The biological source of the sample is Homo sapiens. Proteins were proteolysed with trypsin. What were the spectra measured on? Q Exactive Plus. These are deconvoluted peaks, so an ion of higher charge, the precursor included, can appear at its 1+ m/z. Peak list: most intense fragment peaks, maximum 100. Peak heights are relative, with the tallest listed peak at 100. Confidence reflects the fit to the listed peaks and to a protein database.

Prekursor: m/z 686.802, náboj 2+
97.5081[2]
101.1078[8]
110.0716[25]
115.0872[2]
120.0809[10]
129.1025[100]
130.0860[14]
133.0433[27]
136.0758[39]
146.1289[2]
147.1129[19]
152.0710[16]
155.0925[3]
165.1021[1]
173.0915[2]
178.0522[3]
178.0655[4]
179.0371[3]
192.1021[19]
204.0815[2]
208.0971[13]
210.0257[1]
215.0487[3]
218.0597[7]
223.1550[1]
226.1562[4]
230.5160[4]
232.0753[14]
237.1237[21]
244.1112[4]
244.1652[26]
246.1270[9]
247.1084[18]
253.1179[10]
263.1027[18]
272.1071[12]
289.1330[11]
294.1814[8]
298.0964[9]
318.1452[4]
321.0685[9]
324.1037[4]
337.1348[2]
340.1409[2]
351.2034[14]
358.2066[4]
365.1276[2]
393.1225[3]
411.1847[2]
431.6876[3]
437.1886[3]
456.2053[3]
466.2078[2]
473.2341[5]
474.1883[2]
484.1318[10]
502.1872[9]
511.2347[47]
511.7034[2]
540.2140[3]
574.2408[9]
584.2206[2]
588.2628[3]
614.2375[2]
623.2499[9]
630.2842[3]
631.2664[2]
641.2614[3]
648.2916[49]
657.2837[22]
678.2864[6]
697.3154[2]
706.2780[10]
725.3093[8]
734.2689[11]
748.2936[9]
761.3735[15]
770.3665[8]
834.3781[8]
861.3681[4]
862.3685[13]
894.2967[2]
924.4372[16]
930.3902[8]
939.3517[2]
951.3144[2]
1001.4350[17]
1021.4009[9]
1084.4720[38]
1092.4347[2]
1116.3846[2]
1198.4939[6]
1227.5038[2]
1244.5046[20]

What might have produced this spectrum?
KC(+57.02)C(+57.02)YLHC(+57.02)GFK
Estimated confidence: near certain, 99%

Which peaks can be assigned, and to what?
  101.11 a1
  110.07 imm(H)
  120.08 imm(F)
  129.10 y1-H2O
  130.09 y1-NH3
  133.04 imm(C(cam))
  136.08 imm(Y)
  147.11 y1
  218.06 internal-C(+57.02)G
  272.11 b2-NH3
  289.13 b2
  294.18 y2
  298.10 internal-HC(+57.02)
  321.07 internal-C(+57.02)C(+57.02)
  324.10 internal-C(+57.02)Y
  351.20 y3
  365.13 internal-C(+57.02)GF
  431.69 b6²⁺
  484.13 internal-C(+57.02)C(+57.02)Y
  502.19 internal-HC(+57.02)GF
  511.23 y4
  511.70 b7²⁺
  540.21 b8²⁺
  574.24 internal-C(+57.02)YLH
  614.24 y9-NH3²⁺
  631.27 y5-NH3
  648.29 y5
  678.29 precursor-NH3²⁺
  697.32 a5
  725.31 b5
  761.37 y6
  834.38 a6
  862.37 b6
  924.44 y7
  1084.47 y8
  1244.50 y9

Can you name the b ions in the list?
b2, b5, b6, b7 and b8.

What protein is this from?
WAP four-disulfide core domain protein 12 (WFDC12, Q8WWY7), residues 60 to 69.